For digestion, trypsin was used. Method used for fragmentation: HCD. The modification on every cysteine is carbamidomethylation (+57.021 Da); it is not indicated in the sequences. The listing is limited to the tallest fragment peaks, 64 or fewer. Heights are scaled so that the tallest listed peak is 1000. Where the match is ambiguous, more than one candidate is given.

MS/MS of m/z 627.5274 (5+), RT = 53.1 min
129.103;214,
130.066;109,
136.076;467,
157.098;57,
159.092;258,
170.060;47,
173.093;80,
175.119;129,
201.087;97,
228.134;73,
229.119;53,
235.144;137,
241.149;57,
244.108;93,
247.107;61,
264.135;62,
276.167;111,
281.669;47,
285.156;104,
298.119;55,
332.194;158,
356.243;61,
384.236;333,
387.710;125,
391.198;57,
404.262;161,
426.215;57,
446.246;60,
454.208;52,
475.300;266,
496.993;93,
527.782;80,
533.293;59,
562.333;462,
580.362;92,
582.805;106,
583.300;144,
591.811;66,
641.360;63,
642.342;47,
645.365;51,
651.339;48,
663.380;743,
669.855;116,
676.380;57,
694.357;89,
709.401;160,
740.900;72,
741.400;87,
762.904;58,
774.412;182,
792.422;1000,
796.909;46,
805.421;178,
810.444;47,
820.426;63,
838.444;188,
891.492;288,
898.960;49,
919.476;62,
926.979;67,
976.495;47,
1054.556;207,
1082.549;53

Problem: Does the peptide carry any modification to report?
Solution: No, none to report.

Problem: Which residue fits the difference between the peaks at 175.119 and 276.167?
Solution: Delta = 101.048; match: threonine (T) (residue mass 101.048).

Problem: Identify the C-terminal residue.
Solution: R, arginine.

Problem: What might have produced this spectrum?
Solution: RQVPVEEARSKAEEWGVQYVETSAKTR - 99%

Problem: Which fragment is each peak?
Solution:
m/z 129.103: internal GV-CO
m/z 136.076: Imm-Y
m/z 157.098: internal GV
m/z 159.092: Imm-W
m/z 173.093: internal EA-CO
m/z 175.119: y1
m/z 201.087: internal EA
m/z 228.134: internal QV
m/z 229.119: internal VE
m/z 241.149: b4++
m/z 244.108: internal WG
m/z 276.167: y2
m/z 281.669: y5++
m/z 285.156: internal GVQ
m/z 332.194: y6++
m/z 356.243: a3
m/z 384.236: b3
m/z 387.710: y7-H2O++
m/z 391.198: internal VQY
m/z 404.262: y3
m/z 446.246: y8++
m/z 475.300: y4
m/z 527.782: y9++
m/z 533.293: b9++
m/z 562.333: y5
m/z 580.362: b5
m/z 582.805: y10-H2O++
m/z 583.300: y10-NH3++
m/z 591.811: y10++
m/z 645.365: y6-H2O
m/z 651.339: b17+++
m/z 663.380: y6
m/z 669.855: y12++
m/z 676.380: b12++
m/z 709.401: b6
m/z 740.900: b13++
m/z 741.400: b13++ 13C
m/z 774.412: y7-H2O
m/z 792.422: y7
m/z 796.909: b14-NH3++
m/z 805.421: b14++
m/z 810.444: a7
m/z 820.426: b7-H2O
m/z 838.444: b7
m/z 891.492: y8
m/z 926.979: b16++
m/z 976.495: b17++
m/z 1054.556: y9

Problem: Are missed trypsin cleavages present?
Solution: 4 (after R1, R9, K11 and K25).

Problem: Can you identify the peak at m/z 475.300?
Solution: That's y4 at m/z 475.300, in other words the last 4 residues (AKTR), charge 1+.

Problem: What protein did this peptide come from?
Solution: Ras-related protein Ral-B (RALB, P11234), residues 136 to 162.

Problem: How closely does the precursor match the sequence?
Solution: Error +1.7 ppm vs. calculated m/z 627.5263.